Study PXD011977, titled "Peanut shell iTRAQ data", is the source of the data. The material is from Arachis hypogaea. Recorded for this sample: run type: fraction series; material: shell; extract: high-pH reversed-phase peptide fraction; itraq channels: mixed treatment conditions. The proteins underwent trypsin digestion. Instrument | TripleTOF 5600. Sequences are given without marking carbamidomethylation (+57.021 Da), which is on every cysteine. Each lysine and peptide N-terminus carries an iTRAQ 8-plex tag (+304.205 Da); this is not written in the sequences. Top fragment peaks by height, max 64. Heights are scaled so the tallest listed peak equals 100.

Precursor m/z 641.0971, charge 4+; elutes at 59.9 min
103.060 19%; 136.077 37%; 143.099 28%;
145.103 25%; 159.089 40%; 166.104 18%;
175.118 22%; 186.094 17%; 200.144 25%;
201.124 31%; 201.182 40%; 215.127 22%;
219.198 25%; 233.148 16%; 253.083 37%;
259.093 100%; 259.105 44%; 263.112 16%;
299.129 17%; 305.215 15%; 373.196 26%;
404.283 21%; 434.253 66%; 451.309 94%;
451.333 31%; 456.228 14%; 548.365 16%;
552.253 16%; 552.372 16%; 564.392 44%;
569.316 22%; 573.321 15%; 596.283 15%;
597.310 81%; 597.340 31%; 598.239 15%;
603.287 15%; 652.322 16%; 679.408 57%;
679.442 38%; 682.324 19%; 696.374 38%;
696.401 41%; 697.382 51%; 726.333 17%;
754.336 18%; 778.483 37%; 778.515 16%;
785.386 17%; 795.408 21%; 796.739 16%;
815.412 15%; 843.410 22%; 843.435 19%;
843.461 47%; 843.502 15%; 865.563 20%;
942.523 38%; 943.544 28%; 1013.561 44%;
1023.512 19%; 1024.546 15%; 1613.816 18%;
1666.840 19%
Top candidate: EYVFVANSDNLGAVVDLK [0.99]
Mods: only the fixed ones; Matched intensity: 29%; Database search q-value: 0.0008; Precursor neutral mass: 2560.359 Da; Residues the ladder does not order: N7-G12, A13-V14, L17-K18
Marked peaks: Y immonium at 136.077, b1 at 434.253, y2 at 564.392, a2 at 569.316, b2 at 597.310, y3 at 679.442, b3 at 696.374, y4 at 778.483, b4 at 843.461, b5 at 942.523, b6 at 1013.561, b12 at 1613.816, b13-18 at 1666.840